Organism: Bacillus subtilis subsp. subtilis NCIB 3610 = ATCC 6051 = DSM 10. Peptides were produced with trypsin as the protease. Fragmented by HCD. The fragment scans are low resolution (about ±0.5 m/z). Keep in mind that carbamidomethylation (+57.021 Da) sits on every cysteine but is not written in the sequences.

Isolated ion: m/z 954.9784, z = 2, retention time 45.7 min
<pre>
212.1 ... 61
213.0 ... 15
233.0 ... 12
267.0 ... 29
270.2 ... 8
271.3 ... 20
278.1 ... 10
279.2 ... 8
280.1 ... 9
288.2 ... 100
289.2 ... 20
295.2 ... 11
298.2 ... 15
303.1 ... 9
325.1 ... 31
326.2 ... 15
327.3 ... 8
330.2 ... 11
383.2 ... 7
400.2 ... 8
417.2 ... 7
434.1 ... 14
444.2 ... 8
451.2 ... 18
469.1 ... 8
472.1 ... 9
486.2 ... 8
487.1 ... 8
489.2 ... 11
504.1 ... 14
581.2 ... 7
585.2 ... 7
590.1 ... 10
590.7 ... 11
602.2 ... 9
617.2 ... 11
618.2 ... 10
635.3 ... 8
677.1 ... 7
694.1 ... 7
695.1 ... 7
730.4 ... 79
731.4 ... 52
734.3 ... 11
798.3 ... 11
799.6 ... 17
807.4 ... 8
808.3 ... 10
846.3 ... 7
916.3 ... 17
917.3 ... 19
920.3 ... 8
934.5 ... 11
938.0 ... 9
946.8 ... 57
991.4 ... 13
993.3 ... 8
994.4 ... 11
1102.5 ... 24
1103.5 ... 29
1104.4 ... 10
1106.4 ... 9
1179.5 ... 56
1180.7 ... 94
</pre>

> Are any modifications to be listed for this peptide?
No, none to report.

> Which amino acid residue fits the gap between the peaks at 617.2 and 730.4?
The residue mass of leucine or isoleucine (L/I) is 113.1, which matches the gap of 113.2.

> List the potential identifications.
MYRENIGEADILSELR
Reliability: firm

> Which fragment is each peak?
267.0 -> a2 | 270.2 -> y2-H2O | 288.2 -> y2 | 295.2 -> b2 | 400.2 -> y3-NH3 | 417.2 -> y3 | 434.1 -> b3-NH3 | 451.2 -> b3 | 486.2 -> y4-H2O | 504.1 -> y4 | 617.2 -> y5 | 677.1 -> b5-NH3 | 730.4 -> y6 | 807.4 -> b6 | 846.3 -> b7-H2O | 916.3 -> y8 | 946.8 -> precursor-NH3^2 | 993.3 -> b8 | 1102.5 -> y10 | 1179.5 -> b10